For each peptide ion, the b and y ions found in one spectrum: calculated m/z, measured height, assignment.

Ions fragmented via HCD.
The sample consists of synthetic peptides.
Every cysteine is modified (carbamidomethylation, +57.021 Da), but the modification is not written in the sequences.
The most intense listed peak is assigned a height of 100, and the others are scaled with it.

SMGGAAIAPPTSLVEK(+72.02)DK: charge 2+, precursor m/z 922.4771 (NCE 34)
147.113 Th / 13 = y1, 219.080 Th / 3 = b2, 333.123 Th / 3 = b4, 404.160 Th / 6 = b5, 462.256 Th / 11 = y3
475.197 Th / 23 = b6, 588.281 Th / 6 = b7, 591.298 Th / 18 = y4, 593.322 Th / 7 = y10(2+), 690.367 Th / 12 = y5
813.441 Th / 8 = y16(2+), 890.483 Th / 6 = y7, 991.531 Th / 5 = y8, 1088.583 Th / 14 = y9, 1185.636 Th / 100 = y10
1256.673 Th / 34 = y11, 1511.832 Th / 5 = y14

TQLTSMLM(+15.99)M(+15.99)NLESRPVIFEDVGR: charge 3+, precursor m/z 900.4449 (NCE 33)
175.119 Th / 31 = y1, 230.114 Th / 100 = b2, 232.140 Th / 5 = y2, 331.209 Th / 41 = y3, 343.198 Th / 18 = b3
444.245 Th / 6 = b4, 637.846 Th / 21 = y11(2+), 702.367 Th / 8 = y12(2+), 722.347 Th / 8 = y6, 815.931 Th / 12 = y14(2+)
835.431 Th / 9 = y7, 889.449 Th / 5 = y15(2+), 934.499 Th / 7 = y8, 962.966 Th / 10 = y16(2+), 1019.508 Th / 6 = y17(2+)
1031.552 Th / 19 = y9, 1085.029 Th / 10 = y18(2+), 1128.545 Th / 21 = y19(2+), 1179.068 Th / 22 = y20(2+), 1235.611 Th / 24 = y21(2+)
1274.685 Th / 4 = y11

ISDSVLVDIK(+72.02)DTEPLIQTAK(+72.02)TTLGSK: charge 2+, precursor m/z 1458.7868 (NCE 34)
147.113 Th / 15 = y1, 291.166 Th / 51 = y3, 316.150 Th / 37 = b3, 403.182 Th / 28 = b4, 404.250 Th / 42 = y4
502.251 Th / 100 = b5, 505.298 Th / 57 = y5, 606.346 Th / 78 = y6, 615.335 Th / 66 = b6, 806.462 Th / 56 = y7
877.499 Th / 31 = y8, 978.547 Th / 63 = y9, 1106.605 Th / 46 = y10, 1429.826 Th / 90 = y13